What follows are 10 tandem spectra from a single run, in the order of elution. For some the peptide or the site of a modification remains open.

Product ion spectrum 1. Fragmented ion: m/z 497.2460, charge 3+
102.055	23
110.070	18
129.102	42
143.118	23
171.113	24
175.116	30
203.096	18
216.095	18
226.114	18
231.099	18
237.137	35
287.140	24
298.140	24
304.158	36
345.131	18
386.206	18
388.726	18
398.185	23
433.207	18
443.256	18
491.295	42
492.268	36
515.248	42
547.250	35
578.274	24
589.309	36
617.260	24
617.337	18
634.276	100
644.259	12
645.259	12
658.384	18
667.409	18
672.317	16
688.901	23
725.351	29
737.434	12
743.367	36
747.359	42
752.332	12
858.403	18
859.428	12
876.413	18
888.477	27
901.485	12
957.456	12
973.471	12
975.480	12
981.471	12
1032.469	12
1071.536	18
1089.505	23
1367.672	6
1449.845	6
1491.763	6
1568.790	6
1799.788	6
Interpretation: AVTEGGVELSNEER (0.90)
Backbone bonds with an ion: 10 of 13
Matched peaks:
102.055	23	Imm-E
110.070	18	?
129.102	42	?
143.118	23	a2
171.113	24	b2
175.116	30	y1
203.096	18	?
216.095	18	?
226.114	18	?
231.099	18	int(TE)
237.137	35	?
287.140	24	y2-NH3
298.140	24	?
304.158	36	y2
345.131	18	?
386.206	18	?
388.726	18	?
398.185	23	?
433.207	18	y3
443.256	18	?
491.295	42	?
492.268	36	?
515.248	42	b6
547.250	35	y4
578.274	24	?
589.309	36	?
617.260	24	y5-NH3
617.337	18	?
634.276	100	y5
644.259	12	?
645.259	12	?
658.384	18	?
667.409	18	?
672.317	16	?
688.901	23	?
725.351	29	b8-H2O
737.434	12	?
743.367	36	b8
747.359	42	y6
752.332	12	?
858.403	18	y7-H2O
859.428	12	?
876.413	18	y7
888.477	27	?
901.485	12	?
957.456	12	y8-H2O
973.471	12	?
975.480	12	y8
981.471	12	?
1032.469	12	?
1071.536	18	?
1089.505	23	y10
1367.672	6	?
1449.845	6	?
1491.763	6	?
1568.790	6	?
1799.788	6	?

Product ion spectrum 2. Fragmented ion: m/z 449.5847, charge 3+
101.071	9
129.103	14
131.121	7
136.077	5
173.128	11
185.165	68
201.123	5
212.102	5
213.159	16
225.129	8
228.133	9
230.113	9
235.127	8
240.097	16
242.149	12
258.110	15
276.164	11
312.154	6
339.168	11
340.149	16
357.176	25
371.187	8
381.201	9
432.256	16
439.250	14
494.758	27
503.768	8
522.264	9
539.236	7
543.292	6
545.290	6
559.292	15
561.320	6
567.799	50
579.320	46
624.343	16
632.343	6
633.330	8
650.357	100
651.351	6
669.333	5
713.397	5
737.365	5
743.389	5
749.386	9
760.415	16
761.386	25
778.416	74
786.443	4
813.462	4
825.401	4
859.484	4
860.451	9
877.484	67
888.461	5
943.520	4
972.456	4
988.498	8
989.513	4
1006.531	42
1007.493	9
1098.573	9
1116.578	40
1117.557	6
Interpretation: VIQEVQAFREK (0.99)
Backbone bonds with an ion: 8 of 10
Matched peaks:
101.071	9	Imm-Q
129.103	14	y1-H2O
131.121	7	?
136.077	5	?
173.128	11	?
185.165	68	a2
201.123	5	?
212.102	5	?
213.159	16	b2
225.129	8	?
228.133	9	int(VQ)
230.113	9	int(QE-CO)
235.127	8	?
240.097	16	int(QE-H2O)
242.149	12	int(IQ)
258.110	15	int(QE)
276.164	11	?
312.154	6	?
339.168	11	int(QEV-H2O)
340.149	16	?
357.176	25	int(QEV)
371.187	8	?
381.201	9	y6-NH3 2+
432.256	16	y3
439.250	14	y7 2+
494.758	27	y8-H2O 2+
503.768	8	y8 2+
522.264	9	?
539.236	7	?
543.292	6	?
545.290	6	?
559.292	15	y9-NH3 2+
561.320	6	y4-H2O
567.799	50	y9 2+
579.320	46	y4
624.343	16	y10 2+
632.343	6	y5-H2O
633.330	8	y5-NH3
650.357	100	y5
651.351	6	?
669.333	5	?
713.397	5	?
737.365	5	?
743.389	5	?
749.386	9	?
760.415	16	y6-H2O
761.386	25	y6-NH3
778.416	74	y6
786.443	4	?
813.462	4	?
825.401	4	?
859.484	4	y7-H2O
860.451	9	y7-NH3
877.484	67	y7
888.461	5	?
943.520	4	?
972.456	4	?
988.498	8	?
989.513	4	y8-NH3
1006.531	42	y8
1007.493	9	?
1098.573	9	?
1116.578	40	y9-H2O
1117.557	6	y9-NH3

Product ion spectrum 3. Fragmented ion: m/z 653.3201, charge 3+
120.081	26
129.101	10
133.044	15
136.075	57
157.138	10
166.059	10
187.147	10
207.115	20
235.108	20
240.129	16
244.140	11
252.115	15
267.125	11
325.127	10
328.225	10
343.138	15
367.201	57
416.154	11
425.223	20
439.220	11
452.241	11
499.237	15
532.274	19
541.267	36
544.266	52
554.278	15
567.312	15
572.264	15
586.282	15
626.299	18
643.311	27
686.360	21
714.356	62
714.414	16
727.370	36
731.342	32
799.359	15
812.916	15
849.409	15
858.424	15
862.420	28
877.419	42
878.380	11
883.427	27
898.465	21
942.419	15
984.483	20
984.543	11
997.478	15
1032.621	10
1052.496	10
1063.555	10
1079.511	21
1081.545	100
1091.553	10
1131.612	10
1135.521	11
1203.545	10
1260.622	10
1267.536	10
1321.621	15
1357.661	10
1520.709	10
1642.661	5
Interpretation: AYVKDHYPTGVC[Carbamidomethyl]TVYGK (0.90)
Backbone bonds with an ion: 7 of 16
Matched peaks:
120.081	26	?
129.101	10	y1-H2O
133.044	15	Imm-C(cam)
136.075	57	Imm-Y
157.138	10	?
166.059	10	?
187.147	10	?
207.115	20	a2
235.108	20	b2
240.129	16	?
244.140	11	?
252.115	15	?
267.125	11	?
325.127	10	?
328.225	10	?
343.138	15	?
367.201	57	y3
416.154	11	int(DHY)
425.223	20	?
439.220	11	b7 2+
452.241	11	?
499.237	15	?
532.274	19	y10-H2O 2+
541.267	36	y10 2+
544.266	52	?
554.278	15	?
567.312	15	y5
572.264	15	?
586.282	15	?
626.299	18	?
643.311	27	?
686.360	21	a6
714.356	62	b6
714.414	16	?
727.370	36	?
731.342	32	?
799.359	15	?
812.916	15	?
849.409	15	?
858.424	15	?
862.420	28	y15 2+
877.419	42	b7
878.380	11	?
883.427	27	y8
898.465	21	?
942.419	15	?
984.483	20	y9
984.543	11	?
997.478	15	?
1032.621	10	?
1052.496	10	?
1063.555	10	?
1079.511	21	?
1081.545	100	y10
1091.553	10	?
1131.612	10	?
1135.521	11	?
1203.545	10	?
1260.622	10	?
1267.536	10	?
1321.621	15	?
1357.661	10	?
1520.709	10	?
1642.661	5	?

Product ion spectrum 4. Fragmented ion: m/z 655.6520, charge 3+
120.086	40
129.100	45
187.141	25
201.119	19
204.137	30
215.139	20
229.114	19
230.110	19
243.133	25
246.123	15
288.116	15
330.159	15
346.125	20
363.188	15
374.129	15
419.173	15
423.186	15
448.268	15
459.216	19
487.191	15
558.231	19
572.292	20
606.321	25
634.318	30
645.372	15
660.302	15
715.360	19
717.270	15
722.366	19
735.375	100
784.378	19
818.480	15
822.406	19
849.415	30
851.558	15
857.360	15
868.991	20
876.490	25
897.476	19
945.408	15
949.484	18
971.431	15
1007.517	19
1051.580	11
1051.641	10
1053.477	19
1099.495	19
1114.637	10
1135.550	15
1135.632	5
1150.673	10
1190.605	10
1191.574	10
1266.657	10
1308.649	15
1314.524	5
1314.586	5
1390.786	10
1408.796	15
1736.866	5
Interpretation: ITEDLEEDATITDAMIKG (0.99)
Backbone bonds with an ion: 9 of 17
Matched peaks:
120.086	40	?
129.100	45	?
187.141	25	a2
201.119	19	?
204.137	30	y2
215.139	20	b2
229.114	19	?
230.110	19	?
243.133	25	?
246.123	15	?
288.116	15	?
330.159	15	?
346.125	20	int(TED)
363.188	15	?
374.129	15	?
419.173	15	?
423.186	15	?
448.268	15	?
459.216	19	b4
487.191	15	?
558.231	19	?
572.292	20	b5
606.321	25	?
634.318	30	y6
645.372	15	?
660.302	15	?
715.360	19	?
717.270	15	?
722.366	19	?
735.375	100	y7
784.378	19	?
818.480	15	?
822.406	19	?
849.415	30	?
851.558	15	?
857.360	15	?
868.991	20	?
876.490	25	?
897.476	19	?
945.408	15	b8
949.484	18	y9
971.431	15	?
1007.517	19	?
1051.580	11	?
1051.641	10	?
1053.477	19	?
1099.495	19	b10-H2O
1114.637	10	?
1135.550	15	y11
1135.632	5	?
1150.673	10	?
1190.605	10	?
1191.574	10	?
1266.657	10	?
1308.649	15	?
1314.524	5	?
1314.586	5	?
1390.786	10	?
1408.796	15	?
1736.866	5	?

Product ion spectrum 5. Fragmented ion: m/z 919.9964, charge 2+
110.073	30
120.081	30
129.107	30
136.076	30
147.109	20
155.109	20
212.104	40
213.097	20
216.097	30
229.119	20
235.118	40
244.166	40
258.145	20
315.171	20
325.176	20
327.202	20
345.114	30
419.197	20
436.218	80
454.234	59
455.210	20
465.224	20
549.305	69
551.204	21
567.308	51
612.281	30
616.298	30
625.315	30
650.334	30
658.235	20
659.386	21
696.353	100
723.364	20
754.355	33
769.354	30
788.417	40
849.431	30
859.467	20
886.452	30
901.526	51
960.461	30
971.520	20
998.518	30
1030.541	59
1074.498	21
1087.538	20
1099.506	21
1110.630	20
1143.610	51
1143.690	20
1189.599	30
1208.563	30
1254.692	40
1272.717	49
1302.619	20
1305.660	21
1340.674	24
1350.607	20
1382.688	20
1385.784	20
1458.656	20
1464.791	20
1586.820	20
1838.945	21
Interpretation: [Gln->pyro-Glu]-QIQTLEIELASQQNLK (0.90)
Backbone bonds with an ion: 6 of 15
Matched peaks:
110.073	30	?
120.081	30	?
129.107	30	?
136.076	30	?
147.109	20	?
155.109	20	?
212.104	40	?
213.097	20	?
216.097	30	?
229.119	20	?
235.118	40	?
244.166	40	?
258.145	20	?
315.171	20	?
325.176	20	?
327.202	20	?
345.114	30	?
419.197	20	?
436.218	80	b4-H2O
454.234	59	b4
455.210	20	?
465.224	20	?
549.305	69	b5-H2O
551.204	21	?
567.308	51	b5
612.281	30	?
616.298	30	?
625.315	30	?
650.334	30	?
658.235	20	?
659.386	21	?
696.353	100	b6
723.364	20	?
754.355	33	?
769.354	30	?
788.417	40	y7
849.431	30	?
859.467	20	?
886.452	30	?
901.526	51	y8
960.461	30	?
971.520	20	?
998.518	30	?
1030.541	59	y9
1074.498	21	?
1087.538	20	?
1099.506	21	?
1110.630	20	?
1143.610	51	?
1143.690	20	?
1189.599	30	?
1208.563	30	?
1254.692	40	y11-H2O
1272.717	49	?
1302.619	20	?
1305.660	21	?
1340.674	24	?
1350.607	20	?
1382.688	20	?
1385.784	20	y12
1458.656	20	?
1464.791	20	?
1586.820	20	?
1838.945	21	?

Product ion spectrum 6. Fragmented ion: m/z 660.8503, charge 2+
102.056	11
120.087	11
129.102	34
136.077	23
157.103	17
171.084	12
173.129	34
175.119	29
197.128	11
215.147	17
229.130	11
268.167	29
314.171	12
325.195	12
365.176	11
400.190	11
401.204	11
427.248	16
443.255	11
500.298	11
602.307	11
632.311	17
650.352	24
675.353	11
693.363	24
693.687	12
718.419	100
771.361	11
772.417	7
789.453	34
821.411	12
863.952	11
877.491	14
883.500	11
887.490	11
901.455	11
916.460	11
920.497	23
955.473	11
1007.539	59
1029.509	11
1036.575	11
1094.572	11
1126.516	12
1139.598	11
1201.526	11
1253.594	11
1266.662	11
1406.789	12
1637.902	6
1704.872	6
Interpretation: [Acetyl]-ASLSMAPVSIFR (0.90)
Backbone bonds with an ion: 5 of 11
Matched peaks:
102.056	11	?
120.087	11	?
129.102	34	?
136.077	23	?
157.103	17	?
171.084	12	?
173.129	34	?
175.119	29	y1
197.128	11	?
215.147	17	?
229.130	11	?
268.167	29	int(APV)
314.171	12	b3
325.195	12	?
365.176	11	?
400.190	11	?
401.204	11	b4
427.248	16	?
443.255	11	?
500.298	11	?
602.307	11	?
632.311	17	?
650.352	24	?
675.353	11	?
693.363	24	?
693.687	12	?
718.419	100	y6
771.361	11	?
772.417	7	?
789.453	34	y7
821.411	12	?
863.952	11	?
877.491	14	?
883.500	11	?
887.490	11	?
901.455	11	?
916.460	11	?
920.497	23	y8
955.473	11	?
1007.539	59	y9
1029.509	11	?
1036.575	11	?
1094.572	11	?
1126.516	12	?
1139.598	11	?
1201.526	11	?
1253.594	11	?
1266.662	11	?
1406.789	12	?
1637.902	6	?
1704.872	6	?

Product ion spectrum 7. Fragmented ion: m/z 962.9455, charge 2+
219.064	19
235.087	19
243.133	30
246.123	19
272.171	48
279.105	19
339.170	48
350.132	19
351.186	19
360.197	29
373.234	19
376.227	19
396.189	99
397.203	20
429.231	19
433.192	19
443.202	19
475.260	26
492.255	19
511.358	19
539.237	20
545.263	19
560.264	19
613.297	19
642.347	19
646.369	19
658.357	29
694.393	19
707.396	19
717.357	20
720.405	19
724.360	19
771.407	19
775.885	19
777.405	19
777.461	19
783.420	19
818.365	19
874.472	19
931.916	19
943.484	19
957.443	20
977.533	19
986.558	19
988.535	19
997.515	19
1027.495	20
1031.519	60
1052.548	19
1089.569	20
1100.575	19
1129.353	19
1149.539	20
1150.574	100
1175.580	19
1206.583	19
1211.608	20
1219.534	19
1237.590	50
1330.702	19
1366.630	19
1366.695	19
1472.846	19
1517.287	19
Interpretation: [Gln->pyro-Glu]-QVQGYESPEFMNLFPR (0.99)
Backbone bonds with an ion: 8 of 15
Matched peaks:
219.064	19	?
235.087	19	?
243.133	30	?
246.123	19	?
272.171	48	y2
279.105	19	?
339.170	48	b3
350.132	19	int(GYE)
351.186	19	?
360.197	29	?
373.234	19	?
376.227	19	?
396.189	99	b4
397.203	20	?
429.231	19	?
433.192	19	?
443.202	19	?
475.260	26	?
492.255	19	?
511.358	19	?
539.237	20	?
545.263	19	?
560.264	19	?
613.297	19	?
642.347	19	?
646.369	19	y5
658.357	29	?
694.393	19	?
707.396	19	?
717.357	20	?
720.405	19	?
724.360	19	?
771.407	19	?
775.885	19	?
777.405	19	y6
777.461	19	?
783.420	19	?
818.365	19	?
874.472	19	?
931.916	19	?
943.484	19	?
957.443	20	?
977.533	19	?
986.558	19	?
988.535	19	?
997.515	19	?
1027.495	20	?
1031.519	60	?
1052.548	19	?
1089.569	20	?
1100.575	19	?
1129.353	19	?
1149.539	20	?
1150.574	100	y9
1175.580	19	?
1206.583	19	?
1211.608	20	?
1219.534	19	?
1237.590	50	y10
1330.702	19	?
1366.630	19	y11
1366.695	19	?
1472.846	19	?
1517.287	19	?

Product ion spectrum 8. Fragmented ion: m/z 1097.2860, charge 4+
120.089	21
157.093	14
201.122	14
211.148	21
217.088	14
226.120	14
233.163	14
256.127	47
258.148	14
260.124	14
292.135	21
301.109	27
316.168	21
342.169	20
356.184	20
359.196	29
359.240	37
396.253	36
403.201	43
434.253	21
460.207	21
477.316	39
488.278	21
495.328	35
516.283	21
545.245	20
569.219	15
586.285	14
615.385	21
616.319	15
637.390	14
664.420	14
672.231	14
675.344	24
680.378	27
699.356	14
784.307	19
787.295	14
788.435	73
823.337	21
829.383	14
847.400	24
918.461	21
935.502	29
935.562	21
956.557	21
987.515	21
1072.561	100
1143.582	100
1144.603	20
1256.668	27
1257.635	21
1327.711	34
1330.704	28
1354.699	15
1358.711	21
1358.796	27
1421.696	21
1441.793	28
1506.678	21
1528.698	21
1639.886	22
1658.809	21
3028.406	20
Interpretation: SPAFLSNFPLGKVPAYQGDDGFC[Carbamidomethyl]LFESNAIAHFLSNDALR (0.90)
Backbone bonds with an ion: 12 of 39 | Species: Cyprinus carpio
Matched peaks:
120.089	21	?
157.093	14	?
201.122	14	?
211.148	21	?
217.088	14	?
226.120	14	?
233.163	14	?
256.127	47	b3
258.148	14	?
260.124	14	?
292.135	21	?
301.109	27	?
316.168	21	int(PAF)
342.169	20	?
356.184	20	?
359.196	29	?
359.240	37	y3
396.253	36	?
403.201	43	b4
434.253	21	?
460.207	21	?
477.316	39	?
488.278	21	?
495.328	35	int(PLGKV)
516.283	21	b5
545.245	20	?
569.219	15	?
586.285	14	?
615.385	21	?
616.319	15	?
637.390	14	?
664.420	14	?
672.231	14	?
675.344	24	y6
680.378	27	?
699.356	14	b7-H2O
784.307	19	?
787.295	14	?
788.435	73	y7
823.337	21	?
829.383	14	?
847.400	24	b8-NH3
918.461	21	y8-NH3
935.502	29	y8
935.562	21	?
956.557	21	?
987.515	21	?
1072.561	100	y9
1143.582	100	y10
1144.603	20	?
1256.668	27	y11
1257.635	21	?
1327.711	34	y12
1330.704	28	?
1354.699	15	?
1358.711	21	?
1358.796	27	?
1421.696	21	?
1441.793	28	?
1506.678	21	?
1528.698	21	?
1639.886	22	?
1658.809	21	?
3028.406	20	y27

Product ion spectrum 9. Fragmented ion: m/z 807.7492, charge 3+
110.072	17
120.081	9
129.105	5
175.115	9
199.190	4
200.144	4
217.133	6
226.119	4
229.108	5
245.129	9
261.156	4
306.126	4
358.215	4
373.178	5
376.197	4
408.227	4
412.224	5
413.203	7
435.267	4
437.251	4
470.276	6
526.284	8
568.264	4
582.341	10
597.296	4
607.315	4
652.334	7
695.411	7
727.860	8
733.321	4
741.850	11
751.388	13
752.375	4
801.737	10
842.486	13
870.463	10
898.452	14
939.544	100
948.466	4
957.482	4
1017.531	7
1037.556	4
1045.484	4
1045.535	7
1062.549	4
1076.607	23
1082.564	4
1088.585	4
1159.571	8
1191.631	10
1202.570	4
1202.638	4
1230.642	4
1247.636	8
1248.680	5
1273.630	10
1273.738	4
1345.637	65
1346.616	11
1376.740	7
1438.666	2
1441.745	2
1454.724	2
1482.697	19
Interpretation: VLILC[Carbamidomethyl]SPGVHAKWKAMC[Carbamidomethyl]GEHK (0.50)
Matched peaks:
110.072	17	Imm-H
120.081	9	?
129.105	5	?
175.115	9	?
199.190	4	?
200.144	4	?
217.133	6	?
226.119	4	?
229.108	5	?
245.129	9	?
261.156	4	?
306.126	4	?
358.215	4	?
373.178	5	?
376.197	4	?
408.227	4	?
412.224	5	?
413.203	7	y3
435.267	4	?
437.251	4	?
470.276	6	?
526.284	8	?
568.264	4	?
582.341	10	?
597.296	4	?
607.315	4	?
652.334	7	?
695.411	7	?
727.860	8	?
733.321	4	?
741.850	11	y12 2+
751.388	13	?
752.375	4	?
801.737	10	p-H2O 3+
842.486	13	?
870.463	10	?
898.452	14	?
939.544	100	?
948.466	4	?
957.482	4	?
1017.531	7	?
1037.556	4	?
1045.484	4	?
1045.535	7	?
1062.549	4	?
1076.607	23	?
1082.564	4	?
1088.585	4	?
1159.571	8	?
1191.631	10	?
1202.570	4	?
1202.638	4	?
1230.642	4	?
1247.636	8	?
1248.680	5	?
1273.630	10	?
1273.738	4	?
1345.637	65	y11
1346.616	11	?
1376.740	7	?
1438.666	2	?
1441.745	2	?
1454.724	2	?
1482.697	19	y12

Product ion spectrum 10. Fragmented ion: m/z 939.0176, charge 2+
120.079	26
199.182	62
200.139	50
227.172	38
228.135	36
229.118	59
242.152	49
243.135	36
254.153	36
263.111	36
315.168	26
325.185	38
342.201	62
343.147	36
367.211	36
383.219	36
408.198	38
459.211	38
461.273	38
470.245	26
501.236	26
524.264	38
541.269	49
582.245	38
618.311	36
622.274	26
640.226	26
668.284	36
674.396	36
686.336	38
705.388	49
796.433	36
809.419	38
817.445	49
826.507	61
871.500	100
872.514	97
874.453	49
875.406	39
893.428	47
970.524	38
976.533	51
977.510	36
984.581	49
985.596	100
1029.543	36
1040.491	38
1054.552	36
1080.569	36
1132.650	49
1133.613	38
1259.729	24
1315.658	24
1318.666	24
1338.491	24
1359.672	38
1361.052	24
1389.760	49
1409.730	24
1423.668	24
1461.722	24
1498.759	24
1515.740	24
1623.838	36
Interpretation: LLDFEQFLPMLQAIAK (0.90)
Backbone bonds with an ion: 5 of 15
Matched peaks:
120.079	26	Imm-F
199.182	62	a2
200.139	50	y2-H2O
227.172	38	b2
228.135	36	?
229.118	59	?
242.152	49	?
243.135	36	?
254.153	36	?
263.111	36	?
315.168	26	?
325.185	38	?
342.201	62	b3
343.147	36	?
367.211	36	?
383.219	36	?
408.198	38	?
459.211	38	?
461.273	38	?
470.245	26	?
501.236	26	?
524.264	38	?
541.269	49	?
582.245	38	?
618.311	36	b5
622.274	26	?
640.226	26	?
668.284	36	?
674.396	36	?
686.336	38	?
705.388	49	?
796.433	36	?
809.419	38	?
817.445	49	?
826.507	61	?
871.500	100	y8
872.514	97	?
874.453	49	?
875.406	39	b7-H2O
893.428	47	b7
970.524	38	?
976.533	51	?
977.510	36	?
984.581	49	y9
985.596	100	?
1029.543	36	?
1040.491	38	?
1054.552	36	?
1080.569	36	?
1132.650	49	?
1133.613	38	?
1259.729	24	y11
1315.658	24	?
1318.666	24	?
1338.491	24	?
1359.672	38	?
1361.052	24	?
1389.760	49	?
1409.730	24	?
1423.668	24	?
1461.722	24	?
1498.759	24	?
1515.740	24	?
1623.838	36	?

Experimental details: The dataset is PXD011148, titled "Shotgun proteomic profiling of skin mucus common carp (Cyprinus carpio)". The material is from Cyprinus carpio. Recorded for this sample: material: skin mucus; treatment: Ichthyophthirius multifiliis exposure by cohabitation; time: 9 days post-exposure; group: exposed 9 days. For digestion, trypsin was used. The spectra were recorded on TripleTOF 5600.